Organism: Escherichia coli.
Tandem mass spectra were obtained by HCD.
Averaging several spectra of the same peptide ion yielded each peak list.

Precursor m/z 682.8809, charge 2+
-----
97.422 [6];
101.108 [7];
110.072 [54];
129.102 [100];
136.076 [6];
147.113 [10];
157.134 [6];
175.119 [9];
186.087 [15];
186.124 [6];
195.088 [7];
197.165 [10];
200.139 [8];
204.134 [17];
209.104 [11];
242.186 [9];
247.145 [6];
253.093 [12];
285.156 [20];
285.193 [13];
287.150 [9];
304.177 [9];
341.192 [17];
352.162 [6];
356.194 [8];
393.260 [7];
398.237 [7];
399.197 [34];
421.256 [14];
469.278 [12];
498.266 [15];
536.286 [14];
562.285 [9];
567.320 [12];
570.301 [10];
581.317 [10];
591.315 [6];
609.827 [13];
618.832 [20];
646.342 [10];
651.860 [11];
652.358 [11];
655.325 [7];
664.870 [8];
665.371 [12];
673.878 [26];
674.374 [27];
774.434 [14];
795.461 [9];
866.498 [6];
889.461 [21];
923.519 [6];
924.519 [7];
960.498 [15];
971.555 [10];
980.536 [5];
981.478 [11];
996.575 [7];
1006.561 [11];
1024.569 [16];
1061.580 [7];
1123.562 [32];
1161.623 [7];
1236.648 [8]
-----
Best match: FRHGIAIAGTHGK
Assignment confidence: 99%
Calculated monoisotopic mass: 1363.7473 Da | Explained intensity: 46% | Bond coverage: 8 of 12 | Source protein: UDP-N-acetylmuramate--L-alanine ligase (murC, P17952) | Residues: 118-130
Assigned peaks: immonium K = 101.108; immonium H = 110.072; y1-H2O = 129.102; y1 = 147.113; y2-H2O = 186.124; y2 = 204.134; b2-NH3 = 287.150; b2 = 304.177; y3 = 341.192; b7++ = 398.237; y6 = 570.301; b11++ = 581.317; b12++ = 609.827; precursor-H2O++ = 673.878; precursor-NH3++ = 674.374; b7 = 795.461; b8 = 866.498; b9 = 923.519; y10 = 924.519; a10 = 996.575; b10-H2O = 1006.561; b10 = 1024.569; y11 = 1061.580; b11 = 1161.623